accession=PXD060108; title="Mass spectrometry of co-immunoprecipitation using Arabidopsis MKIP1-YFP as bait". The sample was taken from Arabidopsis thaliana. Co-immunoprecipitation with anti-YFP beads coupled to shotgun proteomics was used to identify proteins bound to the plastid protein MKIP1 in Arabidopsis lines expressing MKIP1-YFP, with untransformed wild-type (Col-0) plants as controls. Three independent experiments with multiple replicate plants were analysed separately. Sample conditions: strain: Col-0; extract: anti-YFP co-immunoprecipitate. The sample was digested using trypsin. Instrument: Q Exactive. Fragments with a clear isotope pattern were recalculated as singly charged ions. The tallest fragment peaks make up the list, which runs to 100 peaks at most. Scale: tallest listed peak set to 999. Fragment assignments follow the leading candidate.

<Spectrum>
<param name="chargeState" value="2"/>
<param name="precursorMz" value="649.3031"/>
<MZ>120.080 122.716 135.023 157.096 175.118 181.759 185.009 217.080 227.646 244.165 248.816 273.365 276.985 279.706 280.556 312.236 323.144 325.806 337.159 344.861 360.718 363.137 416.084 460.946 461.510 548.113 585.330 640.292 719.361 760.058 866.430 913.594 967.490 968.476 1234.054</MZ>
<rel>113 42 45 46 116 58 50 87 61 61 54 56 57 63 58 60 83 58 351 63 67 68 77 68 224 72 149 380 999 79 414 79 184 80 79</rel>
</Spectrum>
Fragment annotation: 175.12 = y(1) +R, 719.36 = y(7), 866.43 = y(8) +F, 967.49 = y(9) +T, 217.08 = b(2) +DT, 640.29 = prec-H2O^2, 120.08 = immonium F
Best hit: DTNTFASASLDR
Match confidence: 0.90
Modifications: none; Theoretical neutral mass: 1296.5946 Da; Error: -2.3 ppm; Intensity explained: 50%; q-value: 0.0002; Residues whose order the peaks leave open: D1-T2, A6-D11